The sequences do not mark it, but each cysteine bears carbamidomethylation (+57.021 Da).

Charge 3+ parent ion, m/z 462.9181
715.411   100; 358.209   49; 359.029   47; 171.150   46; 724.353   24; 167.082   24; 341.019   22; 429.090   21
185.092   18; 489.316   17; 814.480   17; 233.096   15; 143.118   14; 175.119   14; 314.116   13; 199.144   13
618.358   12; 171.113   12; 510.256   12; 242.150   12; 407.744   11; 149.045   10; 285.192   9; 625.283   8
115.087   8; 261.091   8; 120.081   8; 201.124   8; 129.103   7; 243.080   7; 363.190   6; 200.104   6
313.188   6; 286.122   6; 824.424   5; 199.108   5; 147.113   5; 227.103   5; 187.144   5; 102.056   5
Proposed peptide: EMAAGIVPESVKR
Chance of being right: 99%
Other candidates: none
Modified residues: none | Formula: C59H103N17O19S | Monoisotopic mass: 1385.7337 Da | Error: -0.9 ppm | Intensity explained: 51% | Backbone bonds with an ion: 6 of 12 | Source protein: Uncharacterized protein (FUG_LOCUS35225, A0A2H3FTS4) | Order not shown by the fragments: E1-M2, A3-I6, S10-K12
What each peak is: y6 at 715.411; y6 2+ at 358.209; y4 at 489.316; y7 at 814.480; a2 at 233.096; int. GI-CO at 143.118; y1 at 175.119; b3-H2O at 314.116; y5 at 618.358; int. GI at 171.113; int. AGI at 242.150; y7 2+ at 407.744; b2 at 261.091; b2-H2O at 243.080; int. AAG at 200.104; int. AAGI at 313.188; int. PE-CO at 199.108; int. PE at 227.103; a1 at 102.056
Probably co-isolated: VVVDFSEK, 2+, precursor 461.75. Ions: y1 at 147.113; b2 at 199.144; y3 at 363.190; y4 at 510.256; y5 at 625.283; y6 at 724.353

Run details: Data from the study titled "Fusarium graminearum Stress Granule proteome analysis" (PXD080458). Sample organism: Fusarium graminearum. Protein digestion was performed with trypsin. The instrument used was Q Exactive.